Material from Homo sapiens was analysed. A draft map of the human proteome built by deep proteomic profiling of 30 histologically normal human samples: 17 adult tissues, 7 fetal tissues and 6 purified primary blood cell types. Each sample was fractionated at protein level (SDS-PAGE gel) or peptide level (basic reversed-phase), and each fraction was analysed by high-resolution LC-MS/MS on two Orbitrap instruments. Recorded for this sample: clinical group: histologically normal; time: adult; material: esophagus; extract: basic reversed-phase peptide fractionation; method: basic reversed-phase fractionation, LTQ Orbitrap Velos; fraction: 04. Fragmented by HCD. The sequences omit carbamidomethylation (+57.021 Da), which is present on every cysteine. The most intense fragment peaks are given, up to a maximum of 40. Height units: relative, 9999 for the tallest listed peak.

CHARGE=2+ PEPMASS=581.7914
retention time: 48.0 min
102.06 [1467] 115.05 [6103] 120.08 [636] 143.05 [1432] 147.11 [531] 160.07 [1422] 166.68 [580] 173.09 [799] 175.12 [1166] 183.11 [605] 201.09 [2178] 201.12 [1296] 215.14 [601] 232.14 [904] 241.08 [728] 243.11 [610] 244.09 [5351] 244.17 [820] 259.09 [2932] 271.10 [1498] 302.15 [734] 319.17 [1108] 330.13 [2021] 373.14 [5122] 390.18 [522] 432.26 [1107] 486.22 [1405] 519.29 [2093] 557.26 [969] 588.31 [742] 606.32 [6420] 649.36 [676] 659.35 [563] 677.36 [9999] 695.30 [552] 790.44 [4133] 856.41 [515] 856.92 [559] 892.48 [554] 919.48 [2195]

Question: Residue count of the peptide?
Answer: 11 amino acid residues.

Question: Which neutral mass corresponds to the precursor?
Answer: Mass (neutral) 1161.568 Da, computed as (m/z − 1.00728) × 2.

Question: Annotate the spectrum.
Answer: 175.12 [y1 +R] | 232.14 [y2 +G] | 319.17 [y3 +S] | 432.26 [y4 +L] | 519.29 [y5 +S] | 606.32 [y6 +S] | 677.36 [y7 +A] | 790.44 [y8 +L] | 919.48 [y9 +E] | 115.05 [b1 +(carb)-A] | 244.09 [b2 +E] | 373.14 [b3 +E] | 486.22 [b4 +L] | 557.26 [b5 +A] | 302.15 [y3-NH3] | 588.31 [y6-H2O] | 659.35 [y7-H2O] | 183.11 [int(SL-H2O)] | 201.12 [int(SL)] | 241.08 [int(EE-H2O)] | 259.09 [int(EE)] | 102.06 [immonium E]

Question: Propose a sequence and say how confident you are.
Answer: (carb)-AEELASSLSGR [99%]

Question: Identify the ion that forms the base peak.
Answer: Peak at m/z 677.36, assigned y7: the last 7 residues (ASSLSGR), charge 1+.

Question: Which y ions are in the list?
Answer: y1, y2, y3, y4, y5, y6, y7, y8 and y9.